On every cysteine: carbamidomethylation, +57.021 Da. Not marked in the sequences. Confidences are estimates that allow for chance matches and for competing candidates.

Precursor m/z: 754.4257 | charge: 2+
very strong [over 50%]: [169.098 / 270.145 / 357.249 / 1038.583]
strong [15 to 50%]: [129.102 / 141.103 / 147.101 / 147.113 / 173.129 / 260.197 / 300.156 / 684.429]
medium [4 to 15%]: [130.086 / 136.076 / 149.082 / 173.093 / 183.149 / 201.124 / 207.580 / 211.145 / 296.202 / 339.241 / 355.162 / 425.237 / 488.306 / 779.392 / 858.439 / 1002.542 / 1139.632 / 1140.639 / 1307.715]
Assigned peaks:
147.113 y1
260.197 y2
488.306 y4
684.429 y6
1038.583 y9
1139.632 y10
1307.715 y12
201.124 b2
129.102 y1-H2O
130.086 y1-NH3
173.129 a2
270.145 int. PAT
355.162 int. PEQ
425.237 int. PVLD
1140.639 y10 M+1
Top candidate: TVPATPEQPVLDLK, probability 0.99
Mods: none
Molecular formula: C68H114N16O22
Monoisotopic mass: 1506.8294 Da
Precursor neutral mass: 1506.837 Da
Stretches of unproven order: T1-V2, P3-A4, P6-Q8, P9-V10, L11-D12

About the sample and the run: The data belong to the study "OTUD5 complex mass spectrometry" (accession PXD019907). The sample material stems from Homo sapiens. Conditions of this sample: strain: Hep3B; material: nuclear extract; genotype: stable Flag-OTUD5 overexpression; treatment: bait: Flag-OTUD5; medium: DMEM with 10% FBS; extract: anti-Flag M2 immunoprecipitation. Enzymatic digestion was performed using trypsin. Acquisition details: instrument Q Exactive HF, fragmentation HCD.